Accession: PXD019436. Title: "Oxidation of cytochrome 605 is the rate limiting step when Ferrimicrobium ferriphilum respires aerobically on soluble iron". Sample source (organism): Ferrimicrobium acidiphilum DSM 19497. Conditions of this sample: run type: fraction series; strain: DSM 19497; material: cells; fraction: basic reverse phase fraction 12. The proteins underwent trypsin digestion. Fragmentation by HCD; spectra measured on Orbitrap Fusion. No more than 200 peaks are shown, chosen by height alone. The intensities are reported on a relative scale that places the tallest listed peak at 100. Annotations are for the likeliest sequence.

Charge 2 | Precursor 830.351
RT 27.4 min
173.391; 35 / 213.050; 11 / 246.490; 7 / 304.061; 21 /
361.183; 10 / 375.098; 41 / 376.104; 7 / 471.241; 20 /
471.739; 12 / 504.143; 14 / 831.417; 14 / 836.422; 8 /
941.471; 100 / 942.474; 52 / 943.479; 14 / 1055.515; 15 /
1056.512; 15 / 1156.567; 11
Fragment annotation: y3 +EGR at 361.183, y9 at 941.471, y9++ at 471.241, y10 +N at 1055.515, y11 +T at 1156.567, b2 +[+27.9949]-C[+57.0215]D at 304.061, b3 +A at 375.098, b4 +E at 504.143, b3 M+1 at 376.104, y9++ M+1 at 471.739, y9 M+1 at 942.474, y9 M+2 at 943.479, y10 M+1 at 1056.512
Shortlist: {"[+27.9949]-C[+57.0215]DAETNPPASIDEGR": "40%", "something else": "60%"}
Neutral mass: 1658.687 Da